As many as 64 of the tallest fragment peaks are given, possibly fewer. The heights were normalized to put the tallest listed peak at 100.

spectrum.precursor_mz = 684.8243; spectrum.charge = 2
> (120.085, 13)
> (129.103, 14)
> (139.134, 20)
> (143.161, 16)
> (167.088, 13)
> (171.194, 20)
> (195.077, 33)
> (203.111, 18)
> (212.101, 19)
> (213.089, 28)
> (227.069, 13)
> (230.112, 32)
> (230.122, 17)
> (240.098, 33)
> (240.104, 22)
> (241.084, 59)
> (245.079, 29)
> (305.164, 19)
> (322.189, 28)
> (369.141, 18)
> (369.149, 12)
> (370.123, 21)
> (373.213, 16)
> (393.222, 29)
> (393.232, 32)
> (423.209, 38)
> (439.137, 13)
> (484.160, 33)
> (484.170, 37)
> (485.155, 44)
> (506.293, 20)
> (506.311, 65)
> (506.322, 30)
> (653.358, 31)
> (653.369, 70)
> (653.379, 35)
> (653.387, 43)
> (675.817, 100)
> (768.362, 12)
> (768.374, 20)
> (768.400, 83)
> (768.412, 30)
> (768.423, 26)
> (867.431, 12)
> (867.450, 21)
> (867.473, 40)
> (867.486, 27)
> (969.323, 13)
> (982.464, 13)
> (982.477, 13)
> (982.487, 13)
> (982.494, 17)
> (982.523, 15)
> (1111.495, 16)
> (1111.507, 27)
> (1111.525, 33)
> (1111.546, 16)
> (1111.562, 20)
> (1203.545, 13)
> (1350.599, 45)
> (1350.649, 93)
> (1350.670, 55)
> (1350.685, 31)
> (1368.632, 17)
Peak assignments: 322.189 -> y(2), 393.222 -> y(3), 506.311 -> y(4), 653.379 -> y(5), 768.400 -> y(6), 867.473 -> y(7), 982.494 -> y(8), 1111.546 -> y(9), 1203.545 -> b(10), 305.164 -> y(2)-NH3, 240.098 -> b(2)-H2O, 241.084 -> b(2)-NH3, 369.141 -> b(3)-H2O, 370.123 -> b(3)-NH3, 484.170 -> b(4)-H2O, 485.155 -> b(4)-NH3, 230.112 -> a(2), 675.817 -> parent-H2O^2
Match: QEEDVDFLARF (confident)
Formula: C61H89N15O21; Precursor error: -1.2 ppm; Intensity explained: 37%; From protein: Exportin-T (XPOT, O43592); Residues: 281-291; Taxon: Homo sapiens; Stretches of unproven order: Q1-E2

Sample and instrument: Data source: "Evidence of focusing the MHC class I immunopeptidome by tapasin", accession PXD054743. Derived from Homo sapiens. Sample details: strain: LCL 721.220; material: B-lymphoblast cell line; genotype: HLA-B*44:05 with tapasin; extract: MHC class I immunoaffinity purified peptides, acid eluted; fraction: 2. The spectra come from peptides that were not subjected to protease digestion. Instrument: TripleTOF 5600.